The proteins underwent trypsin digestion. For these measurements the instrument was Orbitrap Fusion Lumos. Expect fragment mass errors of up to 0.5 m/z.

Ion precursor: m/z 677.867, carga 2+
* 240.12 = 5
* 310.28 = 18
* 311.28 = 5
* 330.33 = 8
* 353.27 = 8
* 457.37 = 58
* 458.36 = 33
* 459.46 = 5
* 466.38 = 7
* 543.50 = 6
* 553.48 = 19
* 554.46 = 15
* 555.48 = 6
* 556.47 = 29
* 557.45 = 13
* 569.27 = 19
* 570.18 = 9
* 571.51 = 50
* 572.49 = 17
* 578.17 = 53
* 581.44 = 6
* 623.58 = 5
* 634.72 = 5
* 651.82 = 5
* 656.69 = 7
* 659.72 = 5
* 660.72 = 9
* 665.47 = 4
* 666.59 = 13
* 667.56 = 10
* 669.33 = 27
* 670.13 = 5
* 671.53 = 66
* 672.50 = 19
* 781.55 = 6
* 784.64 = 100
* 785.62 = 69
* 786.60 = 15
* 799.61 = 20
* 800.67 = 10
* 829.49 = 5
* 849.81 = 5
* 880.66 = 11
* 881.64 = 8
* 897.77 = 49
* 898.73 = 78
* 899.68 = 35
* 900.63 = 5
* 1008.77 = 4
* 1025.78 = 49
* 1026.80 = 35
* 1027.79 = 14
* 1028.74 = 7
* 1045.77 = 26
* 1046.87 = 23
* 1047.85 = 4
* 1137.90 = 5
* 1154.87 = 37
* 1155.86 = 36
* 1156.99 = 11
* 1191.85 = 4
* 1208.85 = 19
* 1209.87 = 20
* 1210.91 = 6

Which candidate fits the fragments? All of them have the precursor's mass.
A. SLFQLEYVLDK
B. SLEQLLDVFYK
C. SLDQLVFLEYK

Best fit: B

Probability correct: 99%
Fragment assignments: y6 784.64 | b8 898.73 | y5 671.53 | y3 457.37 | y9(2+) 578.17 | b5 571.51 | y7 897.77 | y8 1025.78 | y9 1154.87 | b8+i 899.68 | y8+i 1026.80 | y4 556.47 | precursor-H2O(2+) 669.33 | b9 1045.77 | b7 799.61 | b10 1208.85 | b5-H2O 553.48 | y5+i 672.50 | y2 310.28 | b5+i 572.49 | y4+i 557.45 | b6-H2O 666.59 | b8-H2O or y7-NH3 880.66 | b7+i 800.67 | b3 330.33 | a6 656.69 | a5 543.50 | b7-H2O 781.55 | y10(2+) 634.72 | y9-NH3 1137.90 | b10-NH3 1191.85 | y8-NH3 1008.77